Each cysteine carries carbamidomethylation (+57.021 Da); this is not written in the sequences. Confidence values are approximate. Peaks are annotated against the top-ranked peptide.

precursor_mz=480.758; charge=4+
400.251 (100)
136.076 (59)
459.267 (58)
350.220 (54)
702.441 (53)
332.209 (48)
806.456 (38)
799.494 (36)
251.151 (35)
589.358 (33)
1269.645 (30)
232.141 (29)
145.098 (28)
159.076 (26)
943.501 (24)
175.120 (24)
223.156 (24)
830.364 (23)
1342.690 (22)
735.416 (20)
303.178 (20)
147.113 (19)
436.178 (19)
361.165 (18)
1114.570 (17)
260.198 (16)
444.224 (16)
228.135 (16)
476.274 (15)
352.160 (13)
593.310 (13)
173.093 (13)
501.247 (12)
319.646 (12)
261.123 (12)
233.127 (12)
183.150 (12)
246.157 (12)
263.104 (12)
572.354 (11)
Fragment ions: y1 (175.120) | y2 (303.178) | y4 (459.267) | y5 (572.354) | y6 (735.416) | y7 (806.456) | y12 (1342.690) | b2 (251.151) | b3 (350.220) | b10 (1114.570) | b11^2+ (593.310) | b3-H2O (332.209) | a2 (223.156) | internal-NL (228.135) | immonium Y (136.076)
Likeliest peptide: HIVIN[Deamidated]GDNLHAYLGVQR, probability 80%; or HIVINGDN[Deamidated]LHAYLGVQR, probability 15%

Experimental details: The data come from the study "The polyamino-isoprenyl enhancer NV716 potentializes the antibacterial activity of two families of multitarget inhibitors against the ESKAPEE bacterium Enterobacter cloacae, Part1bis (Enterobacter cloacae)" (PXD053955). This sample is of Enterobacter cloacae origin. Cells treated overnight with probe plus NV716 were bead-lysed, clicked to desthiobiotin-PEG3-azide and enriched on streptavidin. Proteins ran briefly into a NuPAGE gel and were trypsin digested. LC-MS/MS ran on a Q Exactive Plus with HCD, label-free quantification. Conditions of this sample: strain: ATCC 23355; material: cell lysate; extract: streptavidin enrichment of click-labelled proteins. Digestion protease: trypsin. Instrument of acquisition: Q Exactive Plus. The peak lists were processed by MaxQuant, which moves fragments of known charge to their 1+ m/z.